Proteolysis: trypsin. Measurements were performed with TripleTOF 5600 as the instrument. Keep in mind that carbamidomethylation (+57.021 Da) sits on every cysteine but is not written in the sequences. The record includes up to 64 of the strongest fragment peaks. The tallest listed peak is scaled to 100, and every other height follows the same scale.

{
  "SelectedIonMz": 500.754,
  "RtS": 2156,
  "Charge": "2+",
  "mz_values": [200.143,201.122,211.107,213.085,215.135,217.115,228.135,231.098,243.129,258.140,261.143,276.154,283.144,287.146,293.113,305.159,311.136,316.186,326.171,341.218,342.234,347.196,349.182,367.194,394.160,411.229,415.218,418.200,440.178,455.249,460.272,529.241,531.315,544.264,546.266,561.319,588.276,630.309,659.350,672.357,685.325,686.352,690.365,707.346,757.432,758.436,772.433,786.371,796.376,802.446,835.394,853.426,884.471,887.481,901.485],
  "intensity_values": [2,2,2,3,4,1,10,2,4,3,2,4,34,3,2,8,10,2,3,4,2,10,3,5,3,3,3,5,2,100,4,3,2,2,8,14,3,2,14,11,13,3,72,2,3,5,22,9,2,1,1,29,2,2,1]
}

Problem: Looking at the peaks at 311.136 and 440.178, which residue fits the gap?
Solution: A gap of 129.042 fits glutamate (E), residue mass 129.043.

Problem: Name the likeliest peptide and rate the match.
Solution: FYETIAEK - very high

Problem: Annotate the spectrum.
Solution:
- 276.15: y2
- 347.20: y3
- 460.27: y4
- 561.32: y5
- 690.37: y6
- 853.43: y7
- 311.14: b2
- 440.18: b3
- 258.14: y2-H2O
- 672.36: y6-H2O
- 707.35: b6-H2O
- 283.14: a2
- 213.09: int. ET-H2O
- 231.10: int. ET
- 293.11: int. YE
- 394.16: int. YET
- 415.22: int. ETIA

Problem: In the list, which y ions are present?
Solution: y2, y3, y4, y5, y6 and y7.